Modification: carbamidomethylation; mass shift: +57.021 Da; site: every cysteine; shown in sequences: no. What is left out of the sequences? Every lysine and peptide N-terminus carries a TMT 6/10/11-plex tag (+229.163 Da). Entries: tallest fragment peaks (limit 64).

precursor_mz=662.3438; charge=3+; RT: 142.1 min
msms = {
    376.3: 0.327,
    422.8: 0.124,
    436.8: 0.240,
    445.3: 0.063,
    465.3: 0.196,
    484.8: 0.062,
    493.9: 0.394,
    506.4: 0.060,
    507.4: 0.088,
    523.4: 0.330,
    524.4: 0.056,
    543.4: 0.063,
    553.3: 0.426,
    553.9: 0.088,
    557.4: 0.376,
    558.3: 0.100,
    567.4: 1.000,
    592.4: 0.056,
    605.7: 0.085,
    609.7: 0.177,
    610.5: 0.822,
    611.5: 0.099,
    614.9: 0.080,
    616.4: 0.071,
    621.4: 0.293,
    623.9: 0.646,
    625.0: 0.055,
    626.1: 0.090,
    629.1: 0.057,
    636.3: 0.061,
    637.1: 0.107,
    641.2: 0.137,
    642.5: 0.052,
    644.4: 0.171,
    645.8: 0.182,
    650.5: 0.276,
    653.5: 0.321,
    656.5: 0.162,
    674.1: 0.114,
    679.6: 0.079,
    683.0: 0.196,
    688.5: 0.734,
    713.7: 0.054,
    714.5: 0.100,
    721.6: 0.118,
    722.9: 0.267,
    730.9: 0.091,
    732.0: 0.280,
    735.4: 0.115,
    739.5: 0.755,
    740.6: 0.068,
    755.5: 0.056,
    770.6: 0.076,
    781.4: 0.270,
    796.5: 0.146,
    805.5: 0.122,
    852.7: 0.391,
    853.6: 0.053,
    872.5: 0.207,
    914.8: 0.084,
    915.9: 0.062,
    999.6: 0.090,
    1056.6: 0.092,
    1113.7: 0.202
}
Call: FEN[Deamidated]GGHGGFLESFK
Match confidence: confident
PTMs: deamidation on N3 | Elemental formula: C86[13C]8H135N19[15N]2O26 | Monoisotopic mass: 1984.0096 Da | Intensity explained: 67% | Backbone bonds with an ion: 11 of 13 | Protein match: Rap1 GTPase-activating protein 2 (RAP1GAP2, Q684P5) | Residues the ladder does not order: F1-E2
Interpreted peaks:
* 376.3 = y1+
* 436.8 = b6++ or y10+++
* 465.3 = b7++
* 484.8 = b8-H2O++
* 493.9 = b8++
* 506.4 = b2+
* 523.4 = y2+
* 524.4 = y2+ isotope
* 557.4 = y8++
* 567.4 = b9++
* 592.4 = y3-H2O+
* 610.5 = y3+
* 611.5 = y3+ isotope
* 614.9 = b10-H2O++
* 621.4 = b3+
* 623.9 = b10++
* 626.1 = y9++
* 656.5 = precursor-H2O+++
* 674.1 = y11-H2O++
* 679.6 = b11-H2O++
* 683.0 = y11++
* 688.5 = b11++
* 722.9 = b12-H2O++
* 735.4 = b5+
* 739.5 = y4+
* 852.7 = y5+
* 853.6 = y5+ isotope
* 872.5 = b6+
* 999.6 = y6+
* 1056.6 = y7+
* 1113.7 = y8+

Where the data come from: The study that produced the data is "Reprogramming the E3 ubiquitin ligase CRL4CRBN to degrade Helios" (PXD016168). The origin of the sample is Homo sapiens. The sample: run type: fraction series; strain: Jurkat; material: cells; health: T-cell acute lymphoblastic leukemia cell line; time: 4 hours; tmt channels: vehicle (DMSO) x3, ALV1 1 µM, ALV2 1 µM; fraction: 19. Protein digestion was performed with trypsin. Instrument used: Orbitrap Fusion Lumos. Fragmentation used: CID. The fragment scans are low resolution (about ±0.5 m/z).